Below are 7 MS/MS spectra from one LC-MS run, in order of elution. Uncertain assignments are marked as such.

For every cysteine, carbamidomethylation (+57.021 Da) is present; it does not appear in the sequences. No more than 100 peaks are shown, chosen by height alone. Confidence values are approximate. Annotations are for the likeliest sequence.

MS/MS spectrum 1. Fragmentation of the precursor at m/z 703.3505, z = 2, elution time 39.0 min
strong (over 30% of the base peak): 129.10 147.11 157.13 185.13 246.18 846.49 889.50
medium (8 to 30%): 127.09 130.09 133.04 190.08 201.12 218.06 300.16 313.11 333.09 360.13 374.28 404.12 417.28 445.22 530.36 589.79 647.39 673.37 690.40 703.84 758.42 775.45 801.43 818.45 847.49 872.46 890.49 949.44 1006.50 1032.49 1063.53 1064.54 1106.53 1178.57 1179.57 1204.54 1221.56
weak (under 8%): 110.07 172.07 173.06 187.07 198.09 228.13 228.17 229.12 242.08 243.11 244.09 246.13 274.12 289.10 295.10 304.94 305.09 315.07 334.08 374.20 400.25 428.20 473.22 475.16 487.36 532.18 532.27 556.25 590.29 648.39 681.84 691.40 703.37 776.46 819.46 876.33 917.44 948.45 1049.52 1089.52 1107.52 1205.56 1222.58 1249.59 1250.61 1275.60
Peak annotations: 147.11 = y1 +K | 246.18 = y2 +V | 417.28 = y3 +K[Carbamyl] | 530.36 = y4 +L | 690.40 = y5 +C | 818.45 = y6 +Q | 889.50 = y7 +A | 1049.52 = y8 +C | 1106.53 = y9 +G | 1221.56 = y10 +D | 185.13 = b2 +LA | 300.16 = b3 +D | 876.33 = b8 | 129.10 = y1-H2O | 130.09 = y1-NH3 | 228.17 = y2-H2O | 400.25 = y3-NH3 | 673.37 = y5-NH3 | 801.43 = y6-NH3 | 872.46 = y7-NH3 | 1032.49 = y8-NH3 | 1089.52 = y9-NH3 | 1204.54 = y10-NH3 | 1275.60 = y11-NH3 | 157.13 = a2 | 173.06 = int. DG | 187.07 = int. AD | 218.06 = int. GC | 244.09 = int. ADG | 246.13 = int. CL-CO | 274.12 = int. CL | 289.10 = int. QC | 333.09 = int. DGC | 360.13 = int. CAQ | 404.12 = int. ADGC | 445.22 = int. CLK[Carbamyl] | 473.22 = int. AQCL | 133.04 = imm(C(cam)) | 691.40 = y5 isotope | 819.46 = y6 isotope
Suggested sequence: LADGCAQCLK[Carbamyl]VK - high
Theoretical neutral mass: 1404.6854 Da
Precursor mass error: +0.8 ppm
Intensity explained: 61%

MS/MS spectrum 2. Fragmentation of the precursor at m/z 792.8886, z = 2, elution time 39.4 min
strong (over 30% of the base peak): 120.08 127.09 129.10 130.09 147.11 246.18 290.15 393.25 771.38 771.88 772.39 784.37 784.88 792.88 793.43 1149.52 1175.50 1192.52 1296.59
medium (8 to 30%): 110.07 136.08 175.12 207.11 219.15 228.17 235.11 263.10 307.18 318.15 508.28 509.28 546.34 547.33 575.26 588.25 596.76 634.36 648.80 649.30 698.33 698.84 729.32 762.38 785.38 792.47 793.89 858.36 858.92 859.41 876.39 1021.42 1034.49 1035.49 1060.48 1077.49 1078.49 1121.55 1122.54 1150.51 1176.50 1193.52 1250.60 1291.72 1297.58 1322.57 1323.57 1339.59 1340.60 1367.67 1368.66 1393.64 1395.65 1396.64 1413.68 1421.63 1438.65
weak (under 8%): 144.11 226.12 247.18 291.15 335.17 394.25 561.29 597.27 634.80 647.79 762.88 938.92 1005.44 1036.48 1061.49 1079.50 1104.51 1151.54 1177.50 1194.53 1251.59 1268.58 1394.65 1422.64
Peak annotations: 147.11 = y1 +K | 246.18 = y2 +V | 393.25 = y3 +F | 508.28 = y4 +D | 1121.55 = y10 | 561.29 = y10(2+) | 1250.60 = y11 +E | 1413.68 = y12 +Y | 335.17 = b2 +K[Carbamyl]Y | 1077.49 = b9 | 1192.52 = b10 +D | 596.76 = b10(2+) | 1339.59 = b11 +F | 1438.65 = b12 +V | 129.10 = y1-H2O | 130.09 = y1-NH3 | 228.17 = y2-H2O | 1395.65 = y12-H2O | 698.33 = y12-H2O(2+) | 318.15 = b2-NH3 | 1175.50 = b10-NH3 | 588.25 = b10-NH3(2+) | 1322.57 = b11-NH3 | 1421.63 = b12-NH3 | 144.11 = a1 | 307.18 = a2 | 784.37 = prec-NH3(2+) | 792.88 = prec(2+) | 235.11 = int. DF-CO | 263.10 = int. DF | 120.08 = imm(F) | 136.08 = imm(Y) | 247.18 = y2 isotope | 394.25 = y3 isotope | 509.28 = y4 isotope | 597.27 = b10(2+) isotope | 698.84 = y12-H2O(2+) isotope | 784.88 = prec-NH3(2+) isotope | 785.38 = prec-NH3(2+) 2nd isotope | 1078.49 = b9 isotope | 1079.50 = b9 2nd isotope | 1176.50 = b10-NH3 isotope | 1177.50 = b10-NH3 2nd isotope | 1193.52 = b10 isotope | 1194.53 = b10 2nd isotope | 1323.57 = b11-NH3 isotope | 1340.60 = b11 isotope | 1396.64 = y12-H2O isotope | 1422.64 = b12-NH3 isotope
Suggested sequence: K[Carbamyl]YEGGREVDDFVK - high
Theoretical neutral mass: 1583.7580 Da
Precursor mass error: +2.9 ppm
Intensity explained: 54%

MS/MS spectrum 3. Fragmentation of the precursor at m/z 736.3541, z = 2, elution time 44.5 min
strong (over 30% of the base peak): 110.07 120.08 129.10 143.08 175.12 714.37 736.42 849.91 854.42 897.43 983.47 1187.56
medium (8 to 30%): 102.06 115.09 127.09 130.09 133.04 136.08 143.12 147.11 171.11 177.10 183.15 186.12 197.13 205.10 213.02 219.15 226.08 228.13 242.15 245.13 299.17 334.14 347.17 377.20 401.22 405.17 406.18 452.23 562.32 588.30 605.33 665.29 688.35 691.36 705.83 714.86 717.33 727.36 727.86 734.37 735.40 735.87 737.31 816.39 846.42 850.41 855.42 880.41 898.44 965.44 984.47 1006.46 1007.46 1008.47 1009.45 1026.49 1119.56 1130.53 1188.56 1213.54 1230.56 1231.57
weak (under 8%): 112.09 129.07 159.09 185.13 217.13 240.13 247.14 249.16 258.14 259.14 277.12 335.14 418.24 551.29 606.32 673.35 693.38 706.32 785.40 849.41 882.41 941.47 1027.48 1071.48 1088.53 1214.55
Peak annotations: 147.11 = y1 +K | 377.20 = y3 +TE | 605.33 = y5 +GK[Carbamyl] | 734.37 = y6 +E | 897.43 = y7 +Y | 1230.56 = y10 +GFE | 143.08 = b2 +AA | 242.15 = b3 +V | 299.17 = b4 +G | 129.10 = y1-H2O | 130.09 = y1-NH3 | 258.14 = y2-H2O | 588.30 = y5-NH3 | 880.41 = y7-NH3 | 1009.45 = y8-NH3 | 1213.54 = y10-NH3 | 115.09 = a2 | 727.36 = prec-H2O(2+) | 228.13 = int. AVG | 334.14 = int. GFE | 102.06 = imm(E) | 120.08 = imm(F) | 136.08 = imm(Y) | 335.14 = int. GFE isotope | 727.86 = prec-H2O(2+) isotope | 898.44 = y7 isotope | 1231.57 = y10 isotope
Suggested sequence: AAVGFEYEGK[Carbamyl]TEK - moderate

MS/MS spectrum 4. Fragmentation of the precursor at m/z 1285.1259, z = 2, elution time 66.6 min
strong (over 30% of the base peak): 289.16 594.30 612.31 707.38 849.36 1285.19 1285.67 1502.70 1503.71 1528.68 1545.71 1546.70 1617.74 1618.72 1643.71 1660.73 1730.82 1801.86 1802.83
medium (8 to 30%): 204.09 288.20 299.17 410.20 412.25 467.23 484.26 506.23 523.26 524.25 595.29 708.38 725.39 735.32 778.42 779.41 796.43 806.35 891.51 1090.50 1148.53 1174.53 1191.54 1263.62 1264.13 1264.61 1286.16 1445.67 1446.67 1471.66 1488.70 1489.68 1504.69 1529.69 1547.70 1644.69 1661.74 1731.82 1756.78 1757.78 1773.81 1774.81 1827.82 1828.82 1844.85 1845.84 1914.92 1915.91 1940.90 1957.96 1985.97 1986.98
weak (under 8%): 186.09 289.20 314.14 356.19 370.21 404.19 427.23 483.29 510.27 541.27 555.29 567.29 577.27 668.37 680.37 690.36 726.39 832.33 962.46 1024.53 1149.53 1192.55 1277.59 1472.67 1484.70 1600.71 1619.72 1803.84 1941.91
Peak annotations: 289.16 = y2 +NR | 404.19 = y3 +D | 735.32 = y5 +CK[Carbamyl] | 849.36 = y6 +N | 962.46 = y7 +I | 1090.50 = y8 +Q | 1191.54 = y9 +T | 1488.70 = y12 +PAE | 1545.71 = y13 +G | 1660.73 = y14 +D | 1773.81 = y15 +I | 1844.85 = y16 +A | 1957.96 = y17 +L | 186.09 = b3 +GAG | 314.14 = b4 +Q | 541.27 = b7 +GGL | 612.31 = b8 +A | 725.39 = b9 +L | 796.43 = b10 +A | 1024.53 = b12 +ID | 832.33 = y6-NH3 | 1174.53 = y9-NH3 | 1471.66 = y12-NH3 | 1528.68 = y13-NH3 | 1643.71 = y14-NH3 | 1756.78 = y15-NH3 | 1827.82 = y16-NH3 | 1940.90 = y17-NH3 | 523.26 = b7-H2O | 524.25 = b7-NH3 | 594.30 = b8-H2O | 595.29 = b8-NH3 | 707.38 = b9-H2O | 778.42 = b10-H2O | 779.41 = b10-NH3 | 891.51 = b11-H2O | 299.17 = int. GGLA | 356.19 = int. QIN | 708.38 = b9-H2O isotope | 726.39 = b9 isotope | 1192.55 = y9 isotope | 1472.67 = y12-NH3 isotope | 1529.69 = y13-NH3 isotope | 1546.70 = y13 isotope | 1547.70 = y13 2nd isotope | 1661.74 = y14 isotope | 1757.78 = y15-NH3 isotope | 1774.81 = y15 isotope | 1828.82 = y16-NH3 isotope | 1845.84 = y16 isotope | 1941.91 = y17-NH3 isotope
Suggested sequence: GAGQGGLALAIDGPAETQINCK[Carbamyl]DNR - high
Theoretical neutral mass: 2568.2351 Da
Precursor mass error: +0.8 ppm
Intensity explained: 50%

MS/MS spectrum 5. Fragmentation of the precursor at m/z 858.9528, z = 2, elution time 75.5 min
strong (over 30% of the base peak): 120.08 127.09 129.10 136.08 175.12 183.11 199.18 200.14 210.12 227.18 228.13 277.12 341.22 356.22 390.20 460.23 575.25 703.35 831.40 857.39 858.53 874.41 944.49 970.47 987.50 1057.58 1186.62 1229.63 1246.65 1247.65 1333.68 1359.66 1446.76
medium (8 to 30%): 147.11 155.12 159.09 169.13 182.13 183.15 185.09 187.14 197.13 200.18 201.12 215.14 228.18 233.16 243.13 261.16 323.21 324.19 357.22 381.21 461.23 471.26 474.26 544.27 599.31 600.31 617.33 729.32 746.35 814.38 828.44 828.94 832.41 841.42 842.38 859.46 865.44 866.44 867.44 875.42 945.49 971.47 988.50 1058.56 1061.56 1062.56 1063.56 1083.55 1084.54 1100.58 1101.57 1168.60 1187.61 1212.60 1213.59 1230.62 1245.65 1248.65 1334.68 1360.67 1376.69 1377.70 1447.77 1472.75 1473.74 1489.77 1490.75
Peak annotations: 175.12 = y1 +R | 460.23 = y4 +GNN | 575.25 = y5 +D | 746.35 = y6 +K[Carbamyl] | 874.41 = y7 +Q | 987.50 = y8 +L | 1100.58 = y9 +I | 1229.63 = y10 +E | 1376.69 = y11 +F | 1489.77 = y12 +L | 228.13 = b2 +QV | 341.22 = b3 +L | 617.33 = b5 +FE | 729.32 = y6-NH3 | 970.47 = y8-NH3 | 1083.55 = y9-NH3 | 1212.60 = y10-NH3 | 1359.66 = y11-NH3 | 1472.75 = y12-NH3 | 210.12 = b2-H2O | 323.21 = b3-H2O | 324.19 = b3-NH3 | 471.26 = b4-NH3 | 599.31 = b5-H2O | 600.31 = b5-NH3 | 200.14 = a2 | 199.18 = int. IL-CO | 215.14 = int. EI-CO | 227.18 = int. IL | 233.16 = int. LF-CO | 243.13 = int. EI | 261.16 = int. LF | 277.12 = int. FE | 356.22 = int. EIL | 390.20 = int. LFE | 120.08 = imm(F) | 200.18 = int. IL-CO isotope | 228.18 = int. IL isotope | 357.22 = int. EIL isotope | 461.23 = y4 isotope | 875.42 = y7 isotope | 971.47 = y8-NH3 isotope | 988.50 = y8 isotope | 1213.59 = y10-NH3 isotope | 1230.62 = y10 isotope | 1360.67 = y11-NH3 isotope | 1377.70 = y11 isotope
Suggested sequence: QVLFEILQK[Carbamyl]DGNNR - high
Theoretical neutral mass: 1715.8955 Da
Precursor mass error: -2.6 ppm
Intensity explained: 56%

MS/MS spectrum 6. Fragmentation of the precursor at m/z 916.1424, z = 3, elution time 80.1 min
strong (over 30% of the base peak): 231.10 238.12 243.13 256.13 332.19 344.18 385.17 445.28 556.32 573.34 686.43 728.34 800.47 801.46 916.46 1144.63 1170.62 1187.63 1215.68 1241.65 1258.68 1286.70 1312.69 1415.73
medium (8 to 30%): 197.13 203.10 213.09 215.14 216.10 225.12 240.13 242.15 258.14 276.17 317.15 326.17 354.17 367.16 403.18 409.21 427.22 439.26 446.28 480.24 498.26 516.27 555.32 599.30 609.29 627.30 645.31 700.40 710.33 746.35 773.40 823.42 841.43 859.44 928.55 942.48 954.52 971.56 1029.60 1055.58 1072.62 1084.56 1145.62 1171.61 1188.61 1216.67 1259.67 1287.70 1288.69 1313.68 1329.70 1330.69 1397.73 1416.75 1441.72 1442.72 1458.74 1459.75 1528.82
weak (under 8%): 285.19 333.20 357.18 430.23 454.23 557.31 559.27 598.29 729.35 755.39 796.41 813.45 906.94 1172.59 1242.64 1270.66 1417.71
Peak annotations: 332.19 = y3 +GQK | 445.28 = y4 +L | 573.34 = y5 +Q | 686.43 = y6 +I | 800.47 = y7 +N | 971.56 = y8 +K[Carbamyl] | 1072.62 = y9 +T | 1187.63 = y10 +D | 1258.68 = y11 +A | 1329.70 = y12 +A | 1458.74 = y13 +E | 403.18 = b4 | 516.27 = b5 +L | 645.31 = b6 +E | 746.35 = b7 +T | 859.44 = b8 +L | 1417.71 = b13 | 258.14 = y2-NH3 | 954.52 = y8-NH3 | 1055.58 = y9-NH3 | 1170.62 = y10-NH3 | 1241.65 = y11-NH3 | 1312.69 = y12-NH3 | 1441.72 = y13-NH3 | 256.13 = b3-H2O | 385.17 = b4-H2O | 498.26 = b5-H2O | 627.30 = b6-H2O | 728.34 = b7-H2O | 841.43 = b8-H2O | 942.48 = b9-H2O | 1270.66 = b12-H2O | 197.13 = int. TL-H2O | 203.10 = int. TT | 213.09 = int. TE-H2O | 215.14 = int. TL | 216.10 = int. SQ | 225.12 = int. EL-H2O | 231.10 = int. TE | 242.15 = int. QL | 243.13 = int. EL | 317.15 = int. TSQ | 326.17 = int. TEL-H2O | 344.18 = int. TEL | 430.23 = int. LTSQ | 333.20 = y3 isotope | 446.28 = y4 isotope | 801.46 = y7 isotope | 1259.67 = y11 isotope | 1442.72 = y13-NH3 isotope | 1459.75 = y13 isotope
Suggested sequence: ATTELETLTSQLEAADTK[Carbamyl]NIQLGQK - high
Theoretical neutral mass: 2745.4032 Da
Precursor mass error: +0.8 ppm
Intensity explained: 61%

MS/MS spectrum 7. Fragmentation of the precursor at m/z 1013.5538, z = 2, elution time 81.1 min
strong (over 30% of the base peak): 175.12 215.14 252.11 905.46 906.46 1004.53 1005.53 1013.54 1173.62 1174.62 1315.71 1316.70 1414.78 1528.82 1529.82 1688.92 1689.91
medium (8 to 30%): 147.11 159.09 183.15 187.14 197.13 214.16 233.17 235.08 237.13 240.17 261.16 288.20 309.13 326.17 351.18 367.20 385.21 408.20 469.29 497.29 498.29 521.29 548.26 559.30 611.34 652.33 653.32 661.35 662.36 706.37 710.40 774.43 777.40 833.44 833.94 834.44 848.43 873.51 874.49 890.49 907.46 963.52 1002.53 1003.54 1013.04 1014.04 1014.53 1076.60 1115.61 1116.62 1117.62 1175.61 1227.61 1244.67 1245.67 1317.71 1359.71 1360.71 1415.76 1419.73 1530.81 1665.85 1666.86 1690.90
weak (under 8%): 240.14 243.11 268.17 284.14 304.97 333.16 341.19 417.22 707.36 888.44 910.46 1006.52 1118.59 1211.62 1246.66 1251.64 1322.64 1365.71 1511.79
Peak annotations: 175.12 = y1 +R | 417.22 = y3 +QN | 548.26 = y4 +M | 661.35 = y5 +L | 774.43 = y6 +L | 873.51 = y7 +V | 1002.53 = y8 +E | 1115.61 = y9 +L | 1244.67 = y10 +E | 1315.71 = y11 +A | 1414.78 = y12 +V | 1528.82 = y13 +N | 1665.85 = y14 +H | 833.44 = y14(2+) | 261.16 = b2 +FL | 497.29 = b4 +VH | 611.34 = b5 +N | 710.40 = b6 +V | 910.46 = b8 +AE | 1511.79 = y13-NH3 | 233.17 = a2 | 469.29 = a4 | 1004.53 = prec-NH3(2+) | 351.18 = int. VHN | 833.94 = y14(2+) isotope | 1003.54 = y8 isotope | 1116.62 = y9 isotope | 1245.67 = y10 isotope | 1316.70 = y11 isotope | 1317.71 = y11 2nd isotope | 1529.82 = y13 isotope | 1530.81 = y13 2nd isotope | 1666.86 = y14 isotope
Suggested sequence: FLVHNVAELEVLLMQNR selected as M+1 - very high
Theoretical neutral mass: 2024.0877 Da
Intensity explained: 37%

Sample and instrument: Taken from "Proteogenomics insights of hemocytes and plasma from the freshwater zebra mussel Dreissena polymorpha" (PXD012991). This one is from Dreissena polymorpha. Protease for the digest: trypsin. Run on Q Exactive.